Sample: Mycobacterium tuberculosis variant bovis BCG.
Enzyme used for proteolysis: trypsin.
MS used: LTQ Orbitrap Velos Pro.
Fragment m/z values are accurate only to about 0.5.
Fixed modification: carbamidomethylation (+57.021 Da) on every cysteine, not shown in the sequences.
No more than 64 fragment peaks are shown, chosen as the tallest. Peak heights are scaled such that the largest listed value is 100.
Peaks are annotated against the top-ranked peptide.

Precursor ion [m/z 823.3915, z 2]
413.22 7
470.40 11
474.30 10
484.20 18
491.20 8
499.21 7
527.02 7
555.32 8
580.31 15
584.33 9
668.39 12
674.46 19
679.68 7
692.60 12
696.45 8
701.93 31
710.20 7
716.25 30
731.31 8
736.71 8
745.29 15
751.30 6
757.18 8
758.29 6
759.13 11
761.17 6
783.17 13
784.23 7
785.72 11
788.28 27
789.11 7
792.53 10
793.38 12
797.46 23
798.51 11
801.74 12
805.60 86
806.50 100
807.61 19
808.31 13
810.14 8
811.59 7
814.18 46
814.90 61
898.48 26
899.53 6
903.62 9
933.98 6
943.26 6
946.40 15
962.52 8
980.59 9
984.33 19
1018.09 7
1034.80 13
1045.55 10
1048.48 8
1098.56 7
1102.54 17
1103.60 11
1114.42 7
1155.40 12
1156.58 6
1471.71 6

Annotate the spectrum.
413.22 = y3, 484.20 = y4, 555.32 = y5, 668.39 = y6, 797.46 = y7, 898.48 = y8, 1045.55 = y9, 1102.54 = y10, 701.93 = y12(2+), 1471.71 = b13, 584.33 = b5-NH3, 731.31 = b6-NH3, 814.18 = precursor-H2O(2+), 798.51 = y7 iso1, 899.53 = y8 iso1, 1103.60 = y10 iso1

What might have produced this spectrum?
{"QDNWGFTELAAHTR": "confident"}